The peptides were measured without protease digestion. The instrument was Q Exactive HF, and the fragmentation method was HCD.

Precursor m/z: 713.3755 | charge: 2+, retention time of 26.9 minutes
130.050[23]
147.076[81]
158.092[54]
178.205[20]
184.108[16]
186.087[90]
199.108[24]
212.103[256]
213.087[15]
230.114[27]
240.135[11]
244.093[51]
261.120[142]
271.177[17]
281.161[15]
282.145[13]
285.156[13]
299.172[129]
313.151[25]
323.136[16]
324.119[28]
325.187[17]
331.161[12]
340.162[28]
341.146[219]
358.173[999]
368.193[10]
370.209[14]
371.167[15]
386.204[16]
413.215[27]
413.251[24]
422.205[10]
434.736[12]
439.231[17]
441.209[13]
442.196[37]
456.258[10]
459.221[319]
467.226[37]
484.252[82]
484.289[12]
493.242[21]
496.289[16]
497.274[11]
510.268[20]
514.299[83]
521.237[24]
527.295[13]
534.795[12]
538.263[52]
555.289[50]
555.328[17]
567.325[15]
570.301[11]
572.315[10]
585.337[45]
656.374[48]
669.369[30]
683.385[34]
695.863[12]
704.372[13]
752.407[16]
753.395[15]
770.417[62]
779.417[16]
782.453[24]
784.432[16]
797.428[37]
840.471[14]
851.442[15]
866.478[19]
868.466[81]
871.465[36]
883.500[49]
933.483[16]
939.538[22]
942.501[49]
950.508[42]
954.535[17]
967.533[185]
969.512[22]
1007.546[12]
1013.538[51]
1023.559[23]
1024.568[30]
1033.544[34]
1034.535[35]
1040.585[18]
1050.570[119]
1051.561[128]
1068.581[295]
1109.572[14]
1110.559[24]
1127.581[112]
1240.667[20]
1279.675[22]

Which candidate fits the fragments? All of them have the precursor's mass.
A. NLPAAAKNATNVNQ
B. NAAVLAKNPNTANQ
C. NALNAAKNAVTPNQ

Answer: C (NALNAAKNAVTPNQ). Matches (b and y ions) = 4 for A, 7 for B and 22 for C.

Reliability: near certain, 99%
Peak labels: y_1 147.076; y_2 261.120; y_3 358.173; y_4 459.221; y_8 871.465; y_9 942.501; y_10 1013.538; y_11 1127.581; y_12 1240.667; b_2 186.087; b_3 299.172; b_4 413.215; b_5 484.252; b_6 555.289; b_7 683.385; b_8 797.428; b_9 868.466; b_9++ 434.736; b_10 967.533; b_11 1068.581; b_11++ 534.795; b_13 1279.675; y_1-NH3 130.050; y_2-NH3 244.093; y_3-H2O 340.162; y_3-NH3 341.146; y_4-H2O 441.209; y_4-NH3 442.196; y_11-H2O 1109.572; y_11-NH3 1110.559; b_3-H2O 281.161; b_3-NH3 282.145; b_5-NH3 467.226; b_6-NH3 538.263; b_8-H2O 779.417; b_9-NH3 851.442; b_10-NH3 950.508; b_11-H2O 1050.570; b_11-NH3 1051.561; a_2 158.092; a_3 271.177; a_5 456.258; a_6 527.295; a_9 840.471; a_10 939.538; a_11 1040.585; precursor-H2O++ 704.372; PN-CO internal 184.108; TP internal 199.108; PN internal 212.103; NAV internal 285.156; TPN internal 313.151; ALNA internal 370.209; NAVT internal 386.204; KNAV internal 413.251